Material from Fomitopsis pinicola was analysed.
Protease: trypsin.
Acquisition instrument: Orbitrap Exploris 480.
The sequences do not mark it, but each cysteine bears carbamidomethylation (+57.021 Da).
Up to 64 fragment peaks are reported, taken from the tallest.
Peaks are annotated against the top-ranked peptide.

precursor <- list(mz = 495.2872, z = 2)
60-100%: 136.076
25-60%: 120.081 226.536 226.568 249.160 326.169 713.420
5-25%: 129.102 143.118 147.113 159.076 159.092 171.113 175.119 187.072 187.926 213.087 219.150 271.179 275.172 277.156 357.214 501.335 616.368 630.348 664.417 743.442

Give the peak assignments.
147.113  y1 +K
275.172  y3 +AG
501.335  y5 +LI
616.368  y6 +D
713.420  y7 +P
357.214  y7 2+
277.156  b2 +YL
129.102  y1-H2O
249.160  a2
213.087  PD internal
326.169  LPD internal
136.076  imm. Y

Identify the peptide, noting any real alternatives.
#1 YLPDLIAGK (very strong)

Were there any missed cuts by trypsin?
No, none.

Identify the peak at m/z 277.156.
m/z: 277.156 | Ion: b2 | Description: the first 2 residues (YL), charge 1+

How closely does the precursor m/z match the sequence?
Using the theoretical m/z of 495.2869, one obtains an error of +0.5 ppm.